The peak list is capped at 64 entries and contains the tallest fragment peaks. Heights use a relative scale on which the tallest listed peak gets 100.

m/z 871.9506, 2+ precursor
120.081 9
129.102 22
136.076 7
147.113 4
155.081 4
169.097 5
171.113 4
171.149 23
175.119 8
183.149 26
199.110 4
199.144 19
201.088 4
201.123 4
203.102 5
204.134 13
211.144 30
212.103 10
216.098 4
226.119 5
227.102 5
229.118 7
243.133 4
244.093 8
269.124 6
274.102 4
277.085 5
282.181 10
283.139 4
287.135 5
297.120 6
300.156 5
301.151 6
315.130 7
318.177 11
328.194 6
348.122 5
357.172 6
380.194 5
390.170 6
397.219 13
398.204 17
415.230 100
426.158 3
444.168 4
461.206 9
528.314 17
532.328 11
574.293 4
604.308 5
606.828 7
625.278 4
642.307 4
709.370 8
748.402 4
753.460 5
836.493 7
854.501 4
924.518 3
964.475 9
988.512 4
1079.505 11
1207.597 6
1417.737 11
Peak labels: [(415.230, "y4+"), (171.149, "a2+"), (129.102, "y1-H2O+"), (199.144, "b2+"), (528.314, "y5+"), (398.204, "y4-NH3+"), (397.219, "y4-H2O+"), (204.134, "y2+"), (318.177, "y3+"), (461.206, "int ELAM(ox)"), (315.130, "int EAN"), (301.151, "y3-NH3+"), (390.170, "int M(ox)EI"), (297.120, "int EAN-H2O"), (269.124, "int PNG"), (348.122, "int AM(ox)E"), (300.156, "int VEA"), (988.512, "y9+"), (642.307, "b6+"), (625.278, "b6-NH3+"), (147.113, "y1+"), (924.518, "y9-CH4SO+")]
Candidate sequences:
- VVEANELAM(ox)EIIPNGK - secure
Modifications: oxidation on M9; Molecular formula: C75H127N19O26S; Theoretical neutral mass: 1741.8920 Da; Precursor mass error: -3.1 ppm; Intensity explained: 51%; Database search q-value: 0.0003; Residues the ladder does not order: E3-E6, A8-I11
Likely also present: IPIPLKDSETDMLLR, charge 2, m/z 870.98; its peaks: y1+ 175.119, b2+ 211.144, y4+ 532.328, y6+ 748.402, y8+ 964.475, y9+ 1079.505, y10+ 1207.597, y12+ 1417.737

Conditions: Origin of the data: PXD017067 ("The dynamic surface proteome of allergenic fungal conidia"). Experimental condition: organism: Alternaria alternata; material: resting conidia. Digested with trypsin. Spectrometer: Q Exactive.